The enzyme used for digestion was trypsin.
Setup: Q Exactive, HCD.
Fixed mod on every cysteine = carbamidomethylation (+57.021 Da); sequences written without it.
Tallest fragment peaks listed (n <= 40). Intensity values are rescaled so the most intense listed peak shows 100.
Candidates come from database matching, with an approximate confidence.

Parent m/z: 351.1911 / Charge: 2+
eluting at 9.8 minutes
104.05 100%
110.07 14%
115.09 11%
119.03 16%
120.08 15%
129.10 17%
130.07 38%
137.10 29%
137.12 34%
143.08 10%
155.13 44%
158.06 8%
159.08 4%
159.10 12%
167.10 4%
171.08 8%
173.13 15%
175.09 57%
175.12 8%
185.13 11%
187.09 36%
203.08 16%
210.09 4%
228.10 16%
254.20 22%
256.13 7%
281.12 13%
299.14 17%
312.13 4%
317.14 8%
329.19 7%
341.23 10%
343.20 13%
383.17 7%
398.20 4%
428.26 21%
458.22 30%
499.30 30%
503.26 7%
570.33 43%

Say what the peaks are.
{"y1 +K(+8)": 155.13, "y2 +V": 254.20, "y3 +S": 341.23, "y4 +S": 428.26, "y5 +A": 499.30, "y6 +A": 570.33, "b2 +MA": 203.08, "y1-H2O": 137.12, "a2": 175.09, "internal-AA-CO": 115.09, "internal-AA": 143.08, "internal-AS": 159.08, "internal-AASS": 317.14, "immonium M": 104.05}

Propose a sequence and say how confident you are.
MAASSVK(+8)
Posterior probability: 99%

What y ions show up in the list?
y1, y2, y3, y4, y5 and y6.

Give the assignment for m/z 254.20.
That's y2 at m/z 254.20, in other words the last 2 residues (VK), charge 1+.

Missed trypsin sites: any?
Zero.

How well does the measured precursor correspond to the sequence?
A theoretical m/z of 351.1907 puts the error at +1.0 ppm.